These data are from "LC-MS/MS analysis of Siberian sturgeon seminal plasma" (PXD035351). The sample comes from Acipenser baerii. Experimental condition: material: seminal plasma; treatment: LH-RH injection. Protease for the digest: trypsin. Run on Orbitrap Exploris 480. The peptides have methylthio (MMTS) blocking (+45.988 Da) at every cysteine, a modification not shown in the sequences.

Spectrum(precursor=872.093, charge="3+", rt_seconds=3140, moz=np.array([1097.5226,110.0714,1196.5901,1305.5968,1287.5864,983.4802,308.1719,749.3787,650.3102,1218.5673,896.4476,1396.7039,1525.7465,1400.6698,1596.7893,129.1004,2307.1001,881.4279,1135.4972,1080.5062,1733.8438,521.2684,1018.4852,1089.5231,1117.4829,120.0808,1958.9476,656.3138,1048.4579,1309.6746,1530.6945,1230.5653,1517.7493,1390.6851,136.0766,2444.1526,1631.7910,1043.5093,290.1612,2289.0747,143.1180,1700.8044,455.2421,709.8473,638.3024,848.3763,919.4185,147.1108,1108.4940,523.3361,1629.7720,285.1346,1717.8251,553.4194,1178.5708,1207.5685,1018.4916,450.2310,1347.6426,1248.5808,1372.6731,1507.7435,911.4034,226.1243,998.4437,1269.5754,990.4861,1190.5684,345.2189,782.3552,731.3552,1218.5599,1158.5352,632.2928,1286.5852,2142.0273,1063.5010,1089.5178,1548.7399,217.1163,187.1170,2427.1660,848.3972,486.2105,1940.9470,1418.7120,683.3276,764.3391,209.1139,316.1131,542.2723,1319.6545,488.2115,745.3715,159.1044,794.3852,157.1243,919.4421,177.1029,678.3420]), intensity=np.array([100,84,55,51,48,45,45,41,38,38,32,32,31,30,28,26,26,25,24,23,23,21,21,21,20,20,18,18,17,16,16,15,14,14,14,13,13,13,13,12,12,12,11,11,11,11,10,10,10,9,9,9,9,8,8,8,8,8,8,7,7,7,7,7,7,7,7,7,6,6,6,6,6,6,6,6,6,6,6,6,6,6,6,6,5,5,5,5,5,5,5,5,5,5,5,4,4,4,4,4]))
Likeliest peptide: AVHFSNPQHAESLVNSFVEATSSR, probability 0.99
Formula: C113H172N34O38; Monoisotopic mass: 2613.2572 Da; Intensity explained: 70%; Bond coverage: 18 of 23; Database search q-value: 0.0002; Observed mass: 2613.257 Da; Stretches of unproven order: A1-V2, P7-Q8, T21-R24
Peak identities:
110.0714  imm. H
120.0808  imm. F
143.1180  a2
285.1346  HF internal
290.1612  b3-H2O
308.1719  b3
450.2310  y4
455.2421  b4
486.2105  HFSN internal
521.2684  y5
542.2723  b5
638.3024  b6-H2O
650.3102  y6
656.3138  b6
709.8473  b13++
749.3787  y7
881.4279  b8
896.4476  y8
983.4802  y9
990.4861  a9
1018.4852  b9
1089.5231  b10
1097.5226  y10
1178.5708  y11-H2O
1190.5684  a11
1196.5901  y11
1218.5673  b11
1287.5864  b12-H2O
1305.5968  b12
1309.6746  y12
1396.7039  y13
1400.6698  b13-H2O
1507.7435  y14-H2O
1517.7493  b14
1525.7465  y14
1596.7893  y15
1631.7910  b15
1700.8044  b16-H2O
1733.8438  y16
1940.9470  y18-H2O
1958.9476  y18
2142.0273  y20-H2O
2289.0747  y21-H2O
2307.1001  y21
2444.1526  y22